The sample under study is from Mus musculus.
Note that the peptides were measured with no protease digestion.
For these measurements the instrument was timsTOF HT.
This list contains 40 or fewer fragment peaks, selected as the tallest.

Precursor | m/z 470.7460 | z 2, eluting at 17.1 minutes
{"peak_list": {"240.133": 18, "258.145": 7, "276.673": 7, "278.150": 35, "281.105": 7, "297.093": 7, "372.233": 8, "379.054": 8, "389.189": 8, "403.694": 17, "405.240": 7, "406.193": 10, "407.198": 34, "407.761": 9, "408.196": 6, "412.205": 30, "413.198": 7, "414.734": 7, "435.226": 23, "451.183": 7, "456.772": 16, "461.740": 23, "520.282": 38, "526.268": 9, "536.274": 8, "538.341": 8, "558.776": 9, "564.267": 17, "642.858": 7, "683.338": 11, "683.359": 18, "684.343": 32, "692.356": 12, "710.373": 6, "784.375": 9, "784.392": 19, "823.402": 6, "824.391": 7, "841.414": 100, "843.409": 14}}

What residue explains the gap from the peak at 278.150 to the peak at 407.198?
The observed gap, 129.048, agrees with the residue mass of glutamate (E), 129.043.

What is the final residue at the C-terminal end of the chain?
M, that is, methionine.

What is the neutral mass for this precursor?
Neutral mass: 939.477 Da; formula: (m/z − 1.00728) × 2.

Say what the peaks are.
278.150 is y2+ +KM, 407.198 is y3+ +E, 520.282 is y4+ +I, 683.338 is y5+ +Y, 784.392 is y6+ +T, 841.414 is y7+ +G, 258.145 is b3+ +VGT, 389.189 is y3-H2O+, 823.402 is y7-H2O+, 824.391 is y7-NH3+, 412.205 is y7-H2O++, 240.133 is b3-H2O+, 461.740 is prec-H2O++, 435.226 is int(GTYI)

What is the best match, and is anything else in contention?
VGTYIEKM
Est. probability: 0.99

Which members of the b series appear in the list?
b3.

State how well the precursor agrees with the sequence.
The calculated m/z equals 470.7441; accordingly, the error equals +4.1 ppm.

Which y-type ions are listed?
y2, y3, y4, y5, y6 and y7.